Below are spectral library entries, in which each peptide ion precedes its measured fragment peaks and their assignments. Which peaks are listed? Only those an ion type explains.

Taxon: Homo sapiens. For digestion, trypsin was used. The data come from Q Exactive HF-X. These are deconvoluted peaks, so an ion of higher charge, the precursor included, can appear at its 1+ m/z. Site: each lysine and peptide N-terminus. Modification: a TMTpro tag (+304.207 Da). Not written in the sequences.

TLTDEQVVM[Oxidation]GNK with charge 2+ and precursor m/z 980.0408
305.214 732 cleaved tag
406.262 531 b(1)
451.321 999 y(1)
519.347 364 b(2)
620.395 176 b(3)
622.385 612 y(3)
705.423 670 y(4)-CH4SO
735.421 739 b(4)
769.419 272 y(4)
804.491 567 y(5)-CH4SO
864.462 432 b(5)
903.560 166 y(6)-CH4SO
992.522 871 b(6)
1063.596 189 a(7)
1091.591 744 b(7)
1162.667 294 a(8)
1190.659 570 b(8)
1273.693 250 b(9)-CH4SO
Confidence: 0.99